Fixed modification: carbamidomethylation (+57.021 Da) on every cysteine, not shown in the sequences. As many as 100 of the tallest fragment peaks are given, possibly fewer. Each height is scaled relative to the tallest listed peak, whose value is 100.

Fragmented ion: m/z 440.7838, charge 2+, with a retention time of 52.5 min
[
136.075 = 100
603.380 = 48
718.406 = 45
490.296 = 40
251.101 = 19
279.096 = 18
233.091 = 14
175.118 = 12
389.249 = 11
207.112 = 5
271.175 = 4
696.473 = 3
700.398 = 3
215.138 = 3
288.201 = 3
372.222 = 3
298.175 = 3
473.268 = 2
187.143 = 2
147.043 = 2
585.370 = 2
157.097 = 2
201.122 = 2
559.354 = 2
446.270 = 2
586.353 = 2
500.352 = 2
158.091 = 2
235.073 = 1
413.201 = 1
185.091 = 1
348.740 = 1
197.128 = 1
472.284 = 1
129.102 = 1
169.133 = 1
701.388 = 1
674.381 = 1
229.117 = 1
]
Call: PSPVLVLR
Reliability: 0.55
Competing matches: none found
Observed mass: 879.553 Da
Peak labels:
157.097 → a2
158.091 → y1-NH3
175.118 → y1
185.091 → b2
271.175 → y2-NH3
288.201 → y2
348.740 → y6^2+
500.352 → y4
696.473 → y6

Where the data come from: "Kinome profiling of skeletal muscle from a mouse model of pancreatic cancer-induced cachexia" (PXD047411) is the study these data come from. The sample under study is from Mus musculus. The protease here was trypsin. Fragmentation by HCD; spectra measured on Q Exactive HF.